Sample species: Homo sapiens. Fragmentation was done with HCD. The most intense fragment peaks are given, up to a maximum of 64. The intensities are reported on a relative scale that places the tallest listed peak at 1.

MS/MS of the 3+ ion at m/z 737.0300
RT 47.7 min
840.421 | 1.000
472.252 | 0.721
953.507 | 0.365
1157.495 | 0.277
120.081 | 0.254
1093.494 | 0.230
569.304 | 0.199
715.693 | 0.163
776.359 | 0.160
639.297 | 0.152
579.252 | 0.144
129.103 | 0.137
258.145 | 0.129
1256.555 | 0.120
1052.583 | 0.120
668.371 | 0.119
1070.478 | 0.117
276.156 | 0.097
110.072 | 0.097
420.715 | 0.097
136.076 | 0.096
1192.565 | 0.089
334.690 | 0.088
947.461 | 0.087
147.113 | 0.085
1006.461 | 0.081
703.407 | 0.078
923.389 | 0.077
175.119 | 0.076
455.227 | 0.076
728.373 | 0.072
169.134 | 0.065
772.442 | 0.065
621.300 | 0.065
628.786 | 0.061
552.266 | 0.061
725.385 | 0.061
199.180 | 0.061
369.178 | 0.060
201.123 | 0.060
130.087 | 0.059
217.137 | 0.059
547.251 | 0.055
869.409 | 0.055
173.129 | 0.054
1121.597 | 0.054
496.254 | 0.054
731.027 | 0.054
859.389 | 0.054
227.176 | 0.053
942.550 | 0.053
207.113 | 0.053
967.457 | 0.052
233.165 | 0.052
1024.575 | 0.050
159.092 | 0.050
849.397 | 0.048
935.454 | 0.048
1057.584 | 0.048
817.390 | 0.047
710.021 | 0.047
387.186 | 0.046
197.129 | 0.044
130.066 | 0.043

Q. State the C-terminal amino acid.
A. K (lysine).

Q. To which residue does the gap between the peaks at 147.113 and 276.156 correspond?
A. The step is 129.043; glutamate (E) has residue mass 129.043 and matches it.

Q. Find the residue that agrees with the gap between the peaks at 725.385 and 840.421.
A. Between the peaks lies a gap of 115.036, matching aspartate (D), for which the residue mass is 115.027.

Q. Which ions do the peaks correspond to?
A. 147.113 [y1 +K] | 276.156 [y2 +E] | 552.266 [y4 +FE] | 639.297 [y5 +S] | 776.359 [y6 +H] | 923.389 [y7 +M[+15.9949]] | 1157.495 [y9 +SF] | 579.252 [y9^2] | 1256.555 [y10 +V] | 628.786 [y10^2] | 869.409 [y15^2] | 472.252 [b4] | 569.304 [b5 +P] | 668.371 [b6 +V] | 334.690 [b6^2] | 725.385 [b7 +G] | 840.421 [b8 +D] | 420.715 [b8^2] | 953.507 [b9 +I] | 1052.583 [b10 +V] | 967.457 [b17^2] | 129.103 [y1-18] | 130.087 [y1-17] | 258.145 [y2-18] | 130.066 [y2-17^2] | 387.186 [y3-18] | 859.389 [y7-64] | 1006.461 [y8-64] | 1093.494 [y9-64] | 547.251 [y9-64^2] | 1192.565 [y10-64] | 455.227 [b4-17] | 1121.597 [b11-18] | 1024.575 [a10] | 715.693 [p-64^3] | 731.027 [p-18^3] | 169.134 [int. PV-28] | 173.129 [int. VT-28] | 197.129 [int. PV] | 201.123 [int. VT] | 369.178 [int. DPVG] | 110.072 [immonium H] | 120.081 [immonium F]

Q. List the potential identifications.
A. RVTDPVGDIVSFM[+15.9949]HSFEEK - 0.90

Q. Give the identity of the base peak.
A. What appears at m/z 840.421 is b8, namely the first 8 residues (RVTDPVGD), charge 1+.